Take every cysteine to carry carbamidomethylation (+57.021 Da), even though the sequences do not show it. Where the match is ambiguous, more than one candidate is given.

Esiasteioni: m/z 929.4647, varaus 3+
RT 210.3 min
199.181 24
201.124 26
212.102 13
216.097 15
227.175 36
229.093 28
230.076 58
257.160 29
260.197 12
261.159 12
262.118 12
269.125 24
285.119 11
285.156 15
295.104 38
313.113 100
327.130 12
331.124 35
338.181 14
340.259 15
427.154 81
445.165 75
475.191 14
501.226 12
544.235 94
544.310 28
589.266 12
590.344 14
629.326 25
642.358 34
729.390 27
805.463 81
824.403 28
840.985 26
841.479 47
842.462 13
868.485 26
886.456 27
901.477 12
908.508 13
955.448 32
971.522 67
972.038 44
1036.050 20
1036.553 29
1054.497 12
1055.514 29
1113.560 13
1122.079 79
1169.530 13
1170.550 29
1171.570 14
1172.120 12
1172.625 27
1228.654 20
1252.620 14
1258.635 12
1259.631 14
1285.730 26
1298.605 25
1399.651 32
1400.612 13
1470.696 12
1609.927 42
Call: (carb)-DATNVGDEGGFAPNILENKEGLELLK
Confidence: highly likely
Modified residues: carbamylation on the N-terminus
Chemical formula: C120H192N32O44
Precursor mass error: -1.7 ppm
Matched intensity: 55%
Backbone bonds with an ion: 10 of 25
Order taken from the database: D1-A2, G6-D7, G9-F11, P13-I15, L16-L24, L25-K26
Matched peaks:
b3-H2O	313.113
b5	544.235
b4-H2O	427.154
y14++	805.463
y21++	1122.079
b4	445.165
y18++	971.522
b2	230.076
y15++ iso1	841.479
y14	1609.927
IL internal	227.175
b3	331.124
y19++ iso1	1036.553
y11	1285.730
y15++	840.985
IL-CO internal	199.181
y19++	1036.050
y23++	1228.654
TN internal	216.097
PN internal	212.102
y21-NH3++	1113.560
y2	260.197
GGF internal	262.118
ENKE internal	501.226

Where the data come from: This one is from Homo sapiens. Conditions of this sample: material: glioblastoma cell line cells. Fragmented using HCD.